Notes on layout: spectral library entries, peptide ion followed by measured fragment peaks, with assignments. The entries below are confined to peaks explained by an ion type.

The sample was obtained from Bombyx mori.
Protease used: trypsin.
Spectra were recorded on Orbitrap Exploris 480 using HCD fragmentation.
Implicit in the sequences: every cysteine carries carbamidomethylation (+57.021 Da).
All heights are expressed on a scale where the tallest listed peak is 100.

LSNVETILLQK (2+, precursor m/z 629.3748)
147.113,64.0 y1 / 173.129,63.4 a2 /
186.124,70.7 NV-CO internal / 197.129,21.7 TI-H2O internal /
201.124,51.8 b2 / 202.083,40.6 SN internal /
214.119,23.2 NV internal / 215.140,16.6 TI internal /
227.176,17.8 IL internal / 242.151,21.8 LQ internal /
257.162,23.1 y2-H2O / 258.145,43.5 y2-NH3 /
275.172,41.6 y2 / 297.156,27.3 b3-H2O /
315.167,45.5 b3 / 326.173,32.6 ETI-H2O internal /
344.183,17.8 ETI internal / 388.256,54.0 y3 /
457.268,22.7 ETIL internal / 501.342,47.9 y4 /
614.426,18.9 y5 / 715.474,57.2 y6 /
826.509,19.5 y7-H2O / 844.517,100.0 y7 /
1057.630,19.7 y9 / 1144.659,27.5 y10
Match confidence: confident, 99%